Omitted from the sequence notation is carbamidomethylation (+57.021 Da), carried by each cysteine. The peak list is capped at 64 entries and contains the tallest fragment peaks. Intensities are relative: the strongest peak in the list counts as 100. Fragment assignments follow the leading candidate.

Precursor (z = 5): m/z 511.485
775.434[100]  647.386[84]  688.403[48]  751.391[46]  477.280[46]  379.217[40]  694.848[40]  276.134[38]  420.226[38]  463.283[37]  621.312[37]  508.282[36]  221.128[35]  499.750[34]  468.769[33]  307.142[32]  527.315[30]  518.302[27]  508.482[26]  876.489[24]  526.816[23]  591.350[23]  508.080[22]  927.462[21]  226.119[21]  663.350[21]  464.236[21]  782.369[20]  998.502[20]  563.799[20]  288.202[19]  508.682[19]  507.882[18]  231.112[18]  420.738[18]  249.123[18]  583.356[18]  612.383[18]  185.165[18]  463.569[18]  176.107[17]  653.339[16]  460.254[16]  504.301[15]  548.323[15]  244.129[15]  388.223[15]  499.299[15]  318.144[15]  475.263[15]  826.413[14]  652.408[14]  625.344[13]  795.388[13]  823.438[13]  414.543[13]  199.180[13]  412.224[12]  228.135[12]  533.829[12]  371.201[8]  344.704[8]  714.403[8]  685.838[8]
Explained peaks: {"307.142": "y2 +CK", "420.226": "y3 +L", "548.323": "y4 +K", "663.350": "y5 +D", "826.413": "y6 +Y", "927.462": "y7 +T", "464.236": "y7^2", "998.502": "y8 +A", "499.750": "y8^2", "563.799": "y9^2 +K", "621.312": "y10^2 +D", "414.543": "y10^3", "694.848": "y11^2 +F", "463.569": "y11^3", "751.391": "y12^2 +L", "371.201": "b3 +VRD", "499.299": "b4 +K", "612.383": "b5 +L", "420.738": "b7^2 +NN", "477.280": "b8^2 +L", "526.816": "b9^2 +V", "583.356": "b10^2 +L", "714.403": "b12^2 +FD", "685.838": "y11-H2O^2", "823.438": "b7-NH3", "412.224": "b7-NH3^2", "468.769": "b8-NH3^2", "518.302": "b9-NH3^2", "507.882": "precursor-H2O^5", "508.080": "precursor-NH3^5", "228.135": "internal-LN", "244.129": "internal-DK", "508.282": "precursor-NH3^5 13C", "508.482": "precursor-NH3^5 13C2", "508.682": "precursor-NH3^5 13C3", "527.315": "b9^2 13C"}
Ranked matches: {"VRDKLNNLVLFDKATYDKLCK": 0.99}
Monoisotopic mass: 2552.3785 Da | Matched intensity: 53% | Bonds covered: 16 of 20 | Source protein: Small ribosomal subunit protein eS25 (RPS25, P62851) | Residues whose order the peaks leave open: V1-D3, C20-K21

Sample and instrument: The sample derives from Homo sapiens. Sample details: strain: HEK293T; material: cells. Proteins were cut into peptides with trypsin. Dissociation method: HCD.